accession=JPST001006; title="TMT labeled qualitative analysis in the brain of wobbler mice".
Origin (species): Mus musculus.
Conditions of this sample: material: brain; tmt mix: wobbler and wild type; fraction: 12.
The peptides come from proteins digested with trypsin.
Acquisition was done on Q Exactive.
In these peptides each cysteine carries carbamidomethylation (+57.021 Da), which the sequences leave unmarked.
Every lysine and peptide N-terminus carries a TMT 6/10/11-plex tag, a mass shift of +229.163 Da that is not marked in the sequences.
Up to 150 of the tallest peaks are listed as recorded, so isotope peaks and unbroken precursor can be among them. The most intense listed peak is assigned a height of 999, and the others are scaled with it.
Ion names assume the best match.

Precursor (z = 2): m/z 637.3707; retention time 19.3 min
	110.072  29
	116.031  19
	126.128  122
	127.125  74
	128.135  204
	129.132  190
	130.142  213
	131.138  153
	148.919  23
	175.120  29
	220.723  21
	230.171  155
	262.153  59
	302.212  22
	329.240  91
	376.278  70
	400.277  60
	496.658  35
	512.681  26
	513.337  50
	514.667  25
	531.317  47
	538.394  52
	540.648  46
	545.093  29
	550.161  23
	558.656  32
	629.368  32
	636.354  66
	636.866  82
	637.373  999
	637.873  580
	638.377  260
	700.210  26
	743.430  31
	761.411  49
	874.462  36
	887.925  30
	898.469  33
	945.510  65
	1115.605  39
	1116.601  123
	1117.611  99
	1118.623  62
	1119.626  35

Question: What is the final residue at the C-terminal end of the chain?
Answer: That is lysine (K).

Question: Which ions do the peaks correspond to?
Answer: 376.278 -> y1, 513.337 -> y2, 743.430 -> y4, 874.462 -> y5, 945.510 -> y6, 329.240 -> b1, 400.277 -> b2, 531.317 -> b3, 761.411 -> b5, 898.469 -> b6, 637.373 -> prec^2, 110.072 -> imm H, 230.171 -> intact tag, 126.128 -> reporter ion, 127.125 -> reporter ion, 128.135 -> reporter ion, 129.132 -> reporter ion, 130.142 -> reporter ion, 131.138 -> reporter ion, 637.873 -> prec^2+i, 638.377 -> prec^2+2i

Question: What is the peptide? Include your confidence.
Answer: VAMTEHK (98%)

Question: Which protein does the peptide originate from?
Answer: Sodium/potassium-transporting ATPase subunit alpha-3 (Atp1a3, Q6PIC6), residues 29 to 35.

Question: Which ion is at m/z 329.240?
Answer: You are looking at b1 at m/z 329.240, which corresponds to the first residue (V), charge 1+.